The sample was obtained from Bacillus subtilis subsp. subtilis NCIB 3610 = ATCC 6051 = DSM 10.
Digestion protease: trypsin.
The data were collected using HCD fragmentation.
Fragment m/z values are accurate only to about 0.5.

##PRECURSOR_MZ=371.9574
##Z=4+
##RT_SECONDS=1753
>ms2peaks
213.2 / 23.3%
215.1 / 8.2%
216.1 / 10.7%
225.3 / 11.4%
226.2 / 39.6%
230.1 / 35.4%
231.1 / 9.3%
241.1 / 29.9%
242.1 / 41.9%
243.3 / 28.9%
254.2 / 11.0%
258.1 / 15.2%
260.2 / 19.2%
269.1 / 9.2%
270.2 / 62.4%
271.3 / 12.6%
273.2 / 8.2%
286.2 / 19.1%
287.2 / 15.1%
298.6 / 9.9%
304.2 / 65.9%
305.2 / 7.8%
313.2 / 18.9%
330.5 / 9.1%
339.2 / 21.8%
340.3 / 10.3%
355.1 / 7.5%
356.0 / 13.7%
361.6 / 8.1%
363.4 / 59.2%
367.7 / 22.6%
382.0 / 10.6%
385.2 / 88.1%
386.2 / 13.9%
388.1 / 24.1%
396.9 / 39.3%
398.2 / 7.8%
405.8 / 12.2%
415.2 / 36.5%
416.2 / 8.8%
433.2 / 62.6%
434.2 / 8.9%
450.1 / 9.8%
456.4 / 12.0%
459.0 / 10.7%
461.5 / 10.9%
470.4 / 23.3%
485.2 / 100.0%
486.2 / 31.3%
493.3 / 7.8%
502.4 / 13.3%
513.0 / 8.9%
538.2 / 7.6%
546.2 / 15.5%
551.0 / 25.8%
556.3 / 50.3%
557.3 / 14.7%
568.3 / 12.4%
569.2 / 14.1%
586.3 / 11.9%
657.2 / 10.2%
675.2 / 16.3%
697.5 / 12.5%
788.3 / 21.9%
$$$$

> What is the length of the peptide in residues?
It has 12 residues.

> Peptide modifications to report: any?
The answer is no.

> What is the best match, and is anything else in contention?
RIDPSKLELEER
ID confidence: secure
Runners-up: none close

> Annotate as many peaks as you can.
a2	242.1
b2	270.2
y2-18	286.2
y2	304.2
b3	385.2
b3 M+1	386.2
b7-18^2+	396.9
y3	433.2
y3 M+1	434.2
y7^2+	459.0
b8^2+	470.4
y8-18^2+	493.3
y8^2+	502.4
y4	546.2
y9^2+	551.0
b5	569.2
y5	675.2
y6	788.3

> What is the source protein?
Small ribosomal subunit protein uS5 (rpsE, P21467), residues 3 to 14.

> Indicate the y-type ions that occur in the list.
y2, y3, y4, y5, y6, y7, y8 and y9.

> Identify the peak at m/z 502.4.
m/z 502.4 is labelled y8^2+, which refers to the last 8 residues (SKLELEER), charge 2+.